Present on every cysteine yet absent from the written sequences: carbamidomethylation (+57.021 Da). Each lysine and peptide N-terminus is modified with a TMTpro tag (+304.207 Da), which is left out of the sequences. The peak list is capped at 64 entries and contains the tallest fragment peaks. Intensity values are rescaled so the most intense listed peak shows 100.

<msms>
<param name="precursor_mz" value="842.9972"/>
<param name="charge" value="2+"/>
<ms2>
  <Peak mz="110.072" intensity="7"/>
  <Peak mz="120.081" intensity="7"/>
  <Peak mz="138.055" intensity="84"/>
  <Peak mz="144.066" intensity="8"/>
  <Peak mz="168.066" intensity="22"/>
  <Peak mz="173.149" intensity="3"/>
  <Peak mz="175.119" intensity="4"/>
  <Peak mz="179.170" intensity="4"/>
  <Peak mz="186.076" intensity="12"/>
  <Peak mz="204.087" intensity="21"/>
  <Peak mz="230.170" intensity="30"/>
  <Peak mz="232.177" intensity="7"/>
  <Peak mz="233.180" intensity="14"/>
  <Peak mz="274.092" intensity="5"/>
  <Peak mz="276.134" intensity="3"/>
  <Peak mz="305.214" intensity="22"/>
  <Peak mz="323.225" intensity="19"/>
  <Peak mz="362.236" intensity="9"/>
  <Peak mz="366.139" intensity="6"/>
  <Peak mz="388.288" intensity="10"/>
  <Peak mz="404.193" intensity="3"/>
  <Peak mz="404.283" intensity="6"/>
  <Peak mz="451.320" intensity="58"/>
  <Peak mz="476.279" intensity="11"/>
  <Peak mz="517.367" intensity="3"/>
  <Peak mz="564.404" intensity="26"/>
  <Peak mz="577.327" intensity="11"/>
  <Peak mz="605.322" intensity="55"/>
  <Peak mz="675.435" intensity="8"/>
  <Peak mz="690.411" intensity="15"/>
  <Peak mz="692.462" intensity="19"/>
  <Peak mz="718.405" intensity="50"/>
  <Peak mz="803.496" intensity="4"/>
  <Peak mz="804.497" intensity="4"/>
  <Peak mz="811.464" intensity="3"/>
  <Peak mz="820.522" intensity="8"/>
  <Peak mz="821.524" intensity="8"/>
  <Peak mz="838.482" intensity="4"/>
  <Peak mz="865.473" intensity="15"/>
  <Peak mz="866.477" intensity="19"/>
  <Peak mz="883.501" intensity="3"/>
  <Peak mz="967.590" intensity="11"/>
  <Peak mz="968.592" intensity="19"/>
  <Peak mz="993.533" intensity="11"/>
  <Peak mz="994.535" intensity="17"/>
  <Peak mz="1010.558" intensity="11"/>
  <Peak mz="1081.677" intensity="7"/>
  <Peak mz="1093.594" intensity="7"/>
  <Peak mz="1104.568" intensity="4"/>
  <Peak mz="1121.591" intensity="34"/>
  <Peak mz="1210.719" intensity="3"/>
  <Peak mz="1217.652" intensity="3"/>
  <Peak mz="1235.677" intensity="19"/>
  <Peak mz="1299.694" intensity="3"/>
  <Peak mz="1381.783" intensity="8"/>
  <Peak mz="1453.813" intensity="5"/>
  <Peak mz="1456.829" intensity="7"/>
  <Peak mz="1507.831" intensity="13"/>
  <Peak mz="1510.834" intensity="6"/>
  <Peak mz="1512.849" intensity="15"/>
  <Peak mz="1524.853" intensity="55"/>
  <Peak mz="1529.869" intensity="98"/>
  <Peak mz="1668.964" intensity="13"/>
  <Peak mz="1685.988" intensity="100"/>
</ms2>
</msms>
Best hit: GNEIFQQLK
Confidence in the match: secure, 99%
Modified residues: only the fixed ones; Molecular formula: C64[13C]14H127N15[15N]4O21; Precursor error: -0.4 ppm; Matched intensity: 37%; Bonds covered: 8 of 8; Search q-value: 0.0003; Observed mass: 1683.980 Da
Matched peaks:
| m/z | ion |
|---|---|
| 120.081 | Imm-F |
| 305.214 | intact tag |
| 362.236 | b1 |
| 404.193 | internal FQQ |
| 451.320 | y1 |
| 476.279 | b2 |
| 564.404 | y2 |
| 577.327 | a3 |
| 605.322 | b3 |
| 675.435 | y3-NH3 |
| 690.411 | a4 |
| 692.462 | y3 |
| 718.405 | b4 |
| 803.496 | y4-NH3 |
| 804.497 | y4-NH3 isotope |
| 820.522 | y4 |
| 821.524 | y4 isotope |
| 865.473 | b5 |
| 967.590 | y5 |
| 993.533 | b6 |
| 1093.594 | a7 |
| 1104.568 | b7-NH3 |
| 1121.591 | b7 |
| 1217.652 | b8-NH3 |

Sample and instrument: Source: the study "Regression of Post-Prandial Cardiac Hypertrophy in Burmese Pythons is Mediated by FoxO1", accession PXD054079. The biological source of the sample is Python bivittatus. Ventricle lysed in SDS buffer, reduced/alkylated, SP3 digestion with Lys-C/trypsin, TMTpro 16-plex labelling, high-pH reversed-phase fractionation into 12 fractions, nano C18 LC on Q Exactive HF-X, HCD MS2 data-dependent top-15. Sample conditions: material: heart ventricle tissue; mixed: pooled feeding timepoints (TMT multiplex). Proteolytic enzyme: trypsin. Instrument for these spectra: Q Exactive HF-X. The peak lists were processed by MaxQuant, which moves fragments of known charge to their 1+ m/z.